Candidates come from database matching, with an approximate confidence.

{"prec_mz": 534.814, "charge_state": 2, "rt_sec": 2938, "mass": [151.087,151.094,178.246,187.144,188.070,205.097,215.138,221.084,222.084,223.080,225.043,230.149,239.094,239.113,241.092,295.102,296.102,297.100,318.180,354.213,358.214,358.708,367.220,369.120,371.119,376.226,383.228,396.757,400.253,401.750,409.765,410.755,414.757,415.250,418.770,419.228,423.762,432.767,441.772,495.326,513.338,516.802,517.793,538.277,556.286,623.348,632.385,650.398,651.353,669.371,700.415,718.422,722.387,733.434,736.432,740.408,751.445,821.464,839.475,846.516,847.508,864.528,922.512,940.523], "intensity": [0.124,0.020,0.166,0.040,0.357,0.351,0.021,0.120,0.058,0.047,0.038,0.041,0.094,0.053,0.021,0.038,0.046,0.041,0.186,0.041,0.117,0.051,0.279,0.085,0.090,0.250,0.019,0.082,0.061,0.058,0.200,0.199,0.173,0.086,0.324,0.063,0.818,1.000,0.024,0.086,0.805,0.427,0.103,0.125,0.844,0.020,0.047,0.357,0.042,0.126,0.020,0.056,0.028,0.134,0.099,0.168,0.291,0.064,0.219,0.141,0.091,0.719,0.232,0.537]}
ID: KTVAIHTLW, secure, 99%
Mods: none
Molecular formula: C51H81N13O12
Calculated monoisotopic mass: 1067.6128 Da
From protein: Phosphatidylinositol 3,4,5-trisphosphate 5-phosphatase 1 (INPP5D, Q92835)
Residues: 478-486
Protein's organism: Homo sapiens
Residues the ladder does not order: none
Assignments: 205.097 = y1+; 318.180 = y2+; 419.228 = y3+; 556.286 = y4+; 669.371 = y5+; 740.408 = y6+; 839.475 = y7+; 940.523 = y8+; 230.149 = b2+; 400.253 = b4+; 513.338 = b5+; 650.398 = b6+; 751.445 = b7+; 376.226 = b7++; 864.528 = b8+; 432.767 = b8++; 538.277 = y4-H2O+; 651.353 = y5-H2O+; 821.464 = y7-H2O+; 922.512 = y8-H2O+; 383.228 = b4-NH3+; 495.326 = b5-H2O+; 632.385 = b6-H2O+; 733.434 = b7-H2O+; 367.220 = b7-H2O++; 846.516 = b8-H2O+; 847.508 = b8-NH3+; 423.762 = b8-H2O++; 187.144 = int. TL-CO; 215.138 = int. TL; 239.113 = int. HT

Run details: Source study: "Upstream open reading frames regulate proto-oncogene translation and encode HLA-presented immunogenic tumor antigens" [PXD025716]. The analysed material came from Homo sapiens. HLA class I immunoaffinity purification with pan-HLA antibody W6/32 from CD34-enriched progenitor cells; peptides separated on 25 cm PepMap nano-LC column, 90 min gradient, Orbitrap Fusion Lumos, data-dependent top-speed CID, m/z 400–650. Conditions of this sample: material: CD34-enriched hematopoietic progenitor cells from mobilized blood; clinical group: benign (no hematological malignancy); extract: HLA class I peptides (W6/32 immunoaffinity); method: nano-LC-MS/MS, Orbitrap Fusion Lumos, CID, positive. These peptides were analyzed without prior protease digestion. Fragmentation was carried out by CID.